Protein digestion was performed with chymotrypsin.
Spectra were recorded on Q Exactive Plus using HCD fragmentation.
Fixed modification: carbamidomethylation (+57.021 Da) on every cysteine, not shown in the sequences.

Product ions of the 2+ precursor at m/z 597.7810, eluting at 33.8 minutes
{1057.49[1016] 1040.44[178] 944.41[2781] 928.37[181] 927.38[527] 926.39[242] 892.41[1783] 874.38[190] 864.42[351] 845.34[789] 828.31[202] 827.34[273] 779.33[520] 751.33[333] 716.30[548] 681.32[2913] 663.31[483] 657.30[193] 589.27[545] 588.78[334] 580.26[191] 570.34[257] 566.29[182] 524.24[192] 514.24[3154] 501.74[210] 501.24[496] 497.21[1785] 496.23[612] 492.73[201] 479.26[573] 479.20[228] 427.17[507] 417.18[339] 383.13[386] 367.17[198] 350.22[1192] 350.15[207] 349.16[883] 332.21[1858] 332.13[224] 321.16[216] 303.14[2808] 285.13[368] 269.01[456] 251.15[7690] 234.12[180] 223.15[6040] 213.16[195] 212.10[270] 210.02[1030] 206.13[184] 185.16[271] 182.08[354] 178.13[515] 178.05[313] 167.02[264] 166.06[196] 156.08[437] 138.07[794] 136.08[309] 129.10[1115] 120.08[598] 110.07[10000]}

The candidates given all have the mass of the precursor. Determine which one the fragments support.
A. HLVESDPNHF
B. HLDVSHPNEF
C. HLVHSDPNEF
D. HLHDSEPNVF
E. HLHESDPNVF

A, namely HLVESDPNHF.

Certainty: 99%
Labelled peaks: 303.14 (y2) | 417.18 (y3) | 514.24 (y4) | 716.30 (y6) | 845.34 (y7) | 944.41 (y8) | 1057.49 (y9) | 251.15 (b2) | 350.22 (b3) | 479.26 (b4) | 566.29 (b5) | 681.32 (b6) | 892.41 (b8) | 285.13 (y2-H2O) | 496.23 (y4-H2O) | 497.21 (y4-NH3) | 828.31 (y7-NH3) | 926.39 (y8-H2O) | 927.38 (y8-NH3) | 332.21 (b3-H2O) | 663.31 (b6-H2O) | 223.15 (a2) | 864.42 (a8) | 588.78 (precursor-H2O 2+) | 589.27 (precursor-NH3 2+) | 185.16 (internal-LV-CO) | 212.10 (internal-PN) | 213.16 (internal-LV) | 349.16 (internal-PNH) | 110.07 (immonium H) | 120.08 (immonium F)